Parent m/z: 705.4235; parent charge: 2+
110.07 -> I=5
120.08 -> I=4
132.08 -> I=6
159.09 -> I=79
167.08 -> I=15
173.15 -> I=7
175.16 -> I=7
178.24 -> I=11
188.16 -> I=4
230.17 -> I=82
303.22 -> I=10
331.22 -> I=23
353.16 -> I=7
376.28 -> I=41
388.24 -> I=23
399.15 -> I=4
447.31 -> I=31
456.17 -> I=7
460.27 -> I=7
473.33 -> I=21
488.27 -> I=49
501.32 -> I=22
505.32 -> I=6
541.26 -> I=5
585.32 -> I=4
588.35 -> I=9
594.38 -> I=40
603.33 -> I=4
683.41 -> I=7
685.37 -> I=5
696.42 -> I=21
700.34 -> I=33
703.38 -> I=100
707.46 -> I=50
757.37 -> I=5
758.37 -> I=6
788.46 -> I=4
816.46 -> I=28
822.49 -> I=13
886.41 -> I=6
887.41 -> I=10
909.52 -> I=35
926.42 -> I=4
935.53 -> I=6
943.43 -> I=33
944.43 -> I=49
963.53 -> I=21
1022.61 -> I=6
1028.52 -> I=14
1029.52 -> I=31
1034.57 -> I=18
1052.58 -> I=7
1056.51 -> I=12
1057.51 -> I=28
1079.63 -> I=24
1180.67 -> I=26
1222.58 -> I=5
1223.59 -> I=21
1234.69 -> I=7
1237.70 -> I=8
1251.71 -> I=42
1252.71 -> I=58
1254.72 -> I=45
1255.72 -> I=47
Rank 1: [+229.1629]-TGISDIFAK[+229.1629] (prob. 0.99)
Theoretical neutral mass: 1408.8332 Da
Mass error: -0.5 ppm
Explained intensity: 46%
Bonds covered: 8 of 8
Organism: Felis catus
Observed mass: 1408.832 Da
Residues whose order the peaks leave open: none
Fragment matches:
ion	m/z
immonium F	120.08
tag ion	230.17
a1	303.22
b1	331.22
y1	376.28
b2	388.24
y2	447.31
a3	473.33
b3	501.32
b4	588.35
y3	594.38
b5-H2O	685.37
precursor-H2O(2+)	696.42
b5	703.38
y4	707.46
b6	816.46
y5	822.49
y6	909.52
a7	935.53
b7	963.53
y7	1022.61
b8	1034.57
y8	1079.63

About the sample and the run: Sample source (organism): Felis catus. Sample conditions: material: kidney cortex. The peptides come from proteins digested with trypsin. MS used: Orbitrap Fusion Lumos.